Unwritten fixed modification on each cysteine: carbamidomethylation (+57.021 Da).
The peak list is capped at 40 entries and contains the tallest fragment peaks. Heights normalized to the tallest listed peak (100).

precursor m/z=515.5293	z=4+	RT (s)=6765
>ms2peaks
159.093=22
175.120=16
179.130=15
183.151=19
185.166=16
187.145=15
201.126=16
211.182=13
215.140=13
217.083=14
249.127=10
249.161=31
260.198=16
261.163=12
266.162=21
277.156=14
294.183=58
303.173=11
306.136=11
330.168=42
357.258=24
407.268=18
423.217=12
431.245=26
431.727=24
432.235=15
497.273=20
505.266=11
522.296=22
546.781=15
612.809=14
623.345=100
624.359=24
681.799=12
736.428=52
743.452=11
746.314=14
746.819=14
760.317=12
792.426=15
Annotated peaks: 294.183 y2; 407.268 y3; 522.296 y4; 623.345 y5; 736.428 y6; 266.162 b2; 303.173 b5^2; 431.727 b7^2; 505.266 b8^2; 612.809 b10^2; 277.156 y2-NH3; 423.217 b7-NH3^2; 546.781 b9-H2O^2; 187.145 IT-CO internal; 215.140 IT internal; 217.083 TD internal; 249.127 FT internal; 261.163 IF internal; 330.168 ITD internal
Call: HKPELQEFTNVITDIFK
Probability: 0.99
Modified residues: none; Molecular formula: C95H147N23O28; Theoretical neutral mass: 2058.0786 Da; Mass error: +4.6 ppm; Cleavages seen: 10 of 16; Neutral mass: 2058.088 Da; Stretches of unproven order: H1-K2, P3-L5, Q6-E7, T9-N10, F16-K17

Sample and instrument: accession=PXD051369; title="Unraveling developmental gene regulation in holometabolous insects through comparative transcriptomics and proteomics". The origin of the sample is Bombyx mori. Sample details: material: whole animal; time: egg, freshly laid (white); stage: egg. The proteins underwent trypsin digestion. The fragmentation method was HCD, and the measurements were made on Orbitrap Exploris 480.